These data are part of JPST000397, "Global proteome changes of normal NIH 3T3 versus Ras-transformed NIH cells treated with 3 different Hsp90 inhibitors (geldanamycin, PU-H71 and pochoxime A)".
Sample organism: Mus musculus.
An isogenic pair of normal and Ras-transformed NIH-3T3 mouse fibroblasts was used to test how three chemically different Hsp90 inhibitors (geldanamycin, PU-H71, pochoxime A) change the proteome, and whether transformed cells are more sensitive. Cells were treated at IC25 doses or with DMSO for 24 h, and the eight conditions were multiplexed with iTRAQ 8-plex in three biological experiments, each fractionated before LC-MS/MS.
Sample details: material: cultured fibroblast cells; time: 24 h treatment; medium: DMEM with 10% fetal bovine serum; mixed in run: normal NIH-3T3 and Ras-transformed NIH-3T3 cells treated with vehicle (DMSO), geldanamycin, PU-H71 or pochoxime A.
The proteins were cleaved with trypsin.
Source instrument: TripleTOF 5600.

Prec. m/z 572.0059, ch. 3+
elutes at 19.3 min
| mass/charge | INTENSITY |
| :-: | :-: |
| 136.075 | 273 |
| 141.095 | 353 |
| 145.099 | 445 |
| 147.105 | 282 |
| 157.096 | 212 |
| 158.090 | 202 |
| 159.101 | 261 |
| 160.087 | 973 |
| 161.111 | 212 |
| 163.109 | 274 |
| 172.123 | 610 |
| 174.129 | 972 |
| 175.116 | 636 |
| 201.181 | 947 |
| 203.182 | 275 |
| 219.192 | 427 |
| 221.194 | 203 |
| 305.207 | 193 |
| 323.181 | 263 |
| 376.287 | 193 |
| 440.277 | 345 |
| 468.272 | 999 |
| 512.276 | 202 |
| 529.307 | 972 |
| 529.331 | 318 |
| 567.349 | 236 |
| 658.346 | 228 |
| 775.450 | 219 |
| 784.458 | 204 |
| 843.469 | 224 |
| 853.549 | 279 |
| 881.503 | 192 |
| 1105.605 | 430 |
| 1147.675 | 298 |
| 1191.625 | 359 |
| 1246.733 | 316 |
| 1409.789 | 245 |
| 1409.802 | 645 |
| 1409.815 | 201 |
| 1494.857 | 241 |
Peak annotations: 175.12 y1 | 529.31 y5 | 658.35 y6 | 1147.68 y8 | 1246.73 y9 | 468.27 b1 | 158.09 y1-NH3 | 512.28 y5-NH3 | 1409.79 b8-NH3 | 440.28 a1 | 136.08 imm Y
Shortlist:
  [+304.2054]-YVGK[+304.2054]EPSGLR, probability 99%
Modifications: an iTRAQ 8-plex tag on the N-terminus and an iTRAQ 8-plex tag on K4; Formula: C63[13C]14H128N20[15N]2O21; Calculated monoisotopic mass: 1713.0035 Da; Error: -4.4 ppm; Bonds covered: 5 of 9; Protein: Glutaminase kidney isoform, mitochondrial (Gls, D3Z7P3); Protein positions: 313-322; Order not fixed by the main ion series: G3-K4, P6-L9